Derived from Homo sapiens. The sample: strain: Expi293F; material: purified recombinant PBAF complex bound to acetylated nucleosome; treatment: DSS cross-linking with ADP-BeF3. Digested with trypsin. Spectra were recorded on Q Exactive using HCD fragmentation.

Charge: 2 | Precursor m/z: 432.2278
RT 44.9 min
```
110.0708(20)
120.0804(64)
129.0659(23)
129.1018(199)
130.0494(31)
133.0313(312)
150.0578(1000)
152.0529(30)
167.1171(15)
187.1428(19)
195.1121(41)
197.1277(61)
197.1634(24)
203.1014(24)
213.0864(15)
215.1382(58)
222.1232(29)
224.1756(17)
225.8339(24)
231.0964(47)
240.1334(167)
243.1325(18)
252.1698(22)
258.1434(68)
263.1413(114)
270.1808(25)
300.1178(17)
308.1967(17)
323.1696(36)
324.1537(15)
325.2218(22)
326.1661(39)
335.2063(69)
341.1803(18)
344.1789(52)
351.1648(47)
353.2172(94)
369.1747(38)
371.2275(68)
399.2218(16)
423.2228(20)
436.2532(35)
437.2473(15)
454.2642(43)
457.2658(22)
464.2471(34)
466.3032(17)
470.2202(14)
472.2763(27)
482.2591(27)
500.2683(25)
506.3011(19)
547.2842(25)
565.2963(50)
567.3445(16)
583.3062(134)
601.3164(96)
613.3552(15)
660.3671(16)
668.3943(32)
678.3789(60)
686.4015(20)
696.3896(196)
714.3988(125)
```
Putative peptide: EKLTELM
Probability: 98%
Lower-ranked matches: none found
Chemical formula: C37H66N8O13S
Share of listed intensity explained: 61%
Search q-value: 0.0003
Neutral mass: 862.441 Da
Cleavage: one end was not made by the enzyme
Residues whose order the peaks leave open: E1-K2
Marked peaks:
mz,ion
150.0578,y1
263.1413,y2
258.1434,b2
371.2275,b3
472.2763,b4
601.3164,b5
714.3988,b6
240.1334,b2-18
353.2172,b3-18
454.2642,b4-18
583.3062,b5-18
696.3896,b6-18
686.4015,a6
423.2228,p-18^2
187.1428,LT-28 internal
197.1277,LT-18 internal
203.1014,TE-28 internal
213.0864,TE-18 internal
215.1382,LT internal
231.0964,TE internal
243.1325,EL internal
344.1789,LTE internal
457.2658,LTEL internal